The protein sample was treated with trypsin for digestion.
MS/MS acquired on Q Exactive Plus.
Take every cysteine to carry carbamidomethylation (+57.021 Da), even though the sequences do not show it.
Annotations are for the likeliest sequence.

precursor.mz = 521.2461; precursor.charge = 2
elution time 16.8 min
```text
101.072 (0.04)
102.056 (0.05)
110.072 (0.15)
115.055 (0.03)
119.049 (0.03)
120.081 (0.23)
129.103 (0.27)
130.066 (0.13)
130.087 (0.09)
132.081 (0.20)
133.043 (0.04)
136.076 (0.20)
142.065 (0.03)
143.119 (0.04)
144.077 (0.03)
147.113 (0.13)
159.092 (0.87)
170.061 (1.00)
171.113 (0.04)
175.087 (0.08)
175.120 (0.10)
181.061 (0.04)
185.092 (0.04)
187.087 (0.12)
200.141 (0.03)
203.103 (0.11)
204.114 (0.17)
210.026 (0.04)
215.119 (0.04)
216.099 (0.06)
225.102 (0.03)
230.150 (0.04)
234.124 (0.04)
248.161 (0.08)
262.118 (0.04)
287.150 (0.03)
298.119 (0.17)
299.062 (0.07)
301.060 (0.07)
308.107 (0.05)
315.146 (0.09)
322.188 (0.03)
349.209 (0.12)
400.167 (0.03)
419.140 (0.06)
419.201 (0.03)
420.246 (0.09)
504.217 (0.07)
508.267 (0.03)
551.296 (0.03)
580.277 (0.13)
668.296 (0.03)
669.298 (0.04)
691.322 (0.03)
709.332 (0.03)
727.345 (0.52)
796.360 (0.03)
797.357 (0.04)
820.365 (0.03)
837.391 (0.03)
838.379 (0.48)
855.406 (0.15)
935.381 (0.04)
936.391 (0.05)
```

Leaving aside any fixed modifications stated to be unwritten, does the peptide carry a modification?
Modifications to report: none.

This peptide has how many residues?
8 residues in total.

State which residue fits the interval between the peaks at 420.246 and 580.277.
The gap comes to 160.031. The residue that fits is cysteine (C) with carbamidomethylation, residue mass 160.031.

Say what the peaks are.
101.072,imm Q
120.081,imm F
129.103,y1-18
130.087,y1-17
133.043,imm C(cam)
147.113,y1
159.092,imm W
185.092,internal TT-18
203.103,internal TT
230.150,y2-18
248.161,y2
287.150,a2
298.119,b2-17
308.107,internal FC
315.146,b2
349.209,y3
419.201,y7-18^2+
420.246,y4
580.277,y5
709.332,y6-18
727.345,y6
837.391,y7-18
838.379,y7-17
855.406,y7

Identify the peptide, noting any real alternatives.
1. WQFCATTK	0.99